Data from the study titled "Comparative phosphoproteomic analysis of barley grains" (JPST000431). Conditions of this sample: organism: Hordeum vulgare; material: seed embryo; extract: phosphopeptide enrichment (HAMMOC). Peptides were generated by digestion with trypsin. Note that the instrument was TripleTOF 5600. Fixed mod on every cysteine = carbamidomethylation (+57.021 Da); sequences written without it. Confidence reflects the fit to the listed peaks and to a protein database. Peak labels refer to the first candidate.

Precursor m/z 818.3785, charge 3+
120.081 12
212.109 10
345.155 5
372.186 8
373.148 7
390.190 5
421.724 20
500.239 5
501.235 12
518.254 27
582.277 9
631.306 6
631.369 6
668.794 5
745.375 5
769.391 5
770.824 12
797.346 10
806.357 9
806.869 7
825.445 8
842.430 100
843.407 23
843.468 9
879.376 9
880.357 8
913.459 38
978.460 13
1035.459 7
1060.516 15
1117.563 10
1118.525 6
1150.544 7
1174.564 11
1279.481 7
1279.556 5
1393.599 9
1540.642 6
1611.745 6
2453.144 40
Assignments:
390.190,y_3 +ENK
518.254,y_4 +Q
745.375,y_6 +NI
842.430,y_7 +P
421.724,y_7^2
913.459,y_8 +A
1060.516,y_9 +F
1117.563,y_10 +G
1174.564,y_11 +G
879.376,b_8
978.460,b_9 +V
1035.459,b_10 +G
1279.556,b_12 +DE
668.794,b_13^2 +G
1393.599,b_14 +G
1540.642,b_15 +F
770.824,b_15^2
806.357,b_16^2 +A
372.186,y_3-H2O
500.239,y_4-H2O
501.235,y_4-NH3
797.346,b_16-H2O^2
120.081,imm. F
Peptide call: KYGQDATN[Deamidated]VGDEGGFAPNIQENK
Estimated probability: 55%
Alternative assignments: KYGQ[Deamidated]DATNVGDEGGFAPNIQENK - 30%
Observed mass: 2452.114 Da